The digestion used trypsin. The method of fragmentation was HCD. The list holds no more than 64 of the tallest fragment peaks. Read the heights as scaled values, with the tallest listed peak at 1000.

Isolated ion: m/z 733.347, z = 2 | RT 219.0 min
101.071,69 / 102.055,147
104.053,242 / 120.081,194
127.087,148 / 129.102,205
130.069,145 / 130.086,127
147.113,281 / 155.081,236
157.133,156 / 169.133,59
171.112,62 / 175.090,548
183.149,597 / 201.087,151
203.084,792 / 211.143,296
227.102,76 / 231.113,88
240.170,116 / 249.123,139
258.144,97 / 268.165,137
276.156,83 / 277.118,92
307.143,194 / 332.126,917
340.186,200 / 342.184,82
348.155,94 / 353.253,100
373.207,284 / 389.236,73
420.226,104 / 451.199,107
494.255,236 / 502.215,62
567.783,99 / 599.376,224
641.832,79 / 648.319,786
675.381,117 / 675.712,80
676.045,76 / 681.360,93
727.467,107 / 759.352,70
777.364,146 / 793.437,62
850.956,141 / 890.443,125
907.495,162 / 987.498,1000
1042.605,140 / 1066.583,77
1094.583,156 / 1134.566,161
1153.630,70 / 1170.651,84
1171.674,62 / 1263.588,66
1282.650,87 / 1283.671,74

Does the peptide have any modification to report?
Yes. To report: carbamidomethylation on C11.

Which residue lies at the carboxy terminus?
K, that is, lysine.

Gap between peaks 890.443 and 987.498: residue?
The gap amounts to 97.055; the matching residue is proline (P) at residue mass 97.053.

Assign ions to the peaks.
147.11 y1 +K | 307.14 y2 +C[Carbamidomethyl] | 420.23 y3 +L | 648.32 y5 +PM | 777.36 y6 +E | 890.44 y7 +L | 987.50 y8 +P | 494.26 y8 2+ | 1134.57 y9 +F | 567.78 y9 2+ | 203.08 b2 +MA | 332.13 b3 +E | 129.10 y1-H2O | 130.09 y1-NH3 | 759.35 y6-H2O | 175.09 a2 | 183.15 internal-PL-CO | 201.09 internal-AE | 211.14 internal-PL | 227.10 internal-EP | 249.12 internal-EF-CO | 277.12 internal-EF | 340.19 internal-PLE | 342.18 internal-PML | 348.16 internal-AEF | 502.22 internal-PMLC[Carbamidomethyl] | 681.36 internal-PLEPML | 102.06 imm E | 104.05 imm M | 120.08 imm F

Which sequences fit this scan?
MAEFPLEPMLC[Carbamidomethyl]K (99%)

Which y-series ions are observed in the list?
y1, y2, y3, y5, y6, y7, y8 and y9.

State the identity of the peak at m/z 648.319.
m/z: 648.319 | Ion: y5 | Description: the last 5 residues (PMLCK), charge 1+

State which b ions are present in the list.
b2 and b3.

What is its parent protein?
ATP-dependent RNA helicase DHX8 (DHX8, Q14562), residues 980 to 991.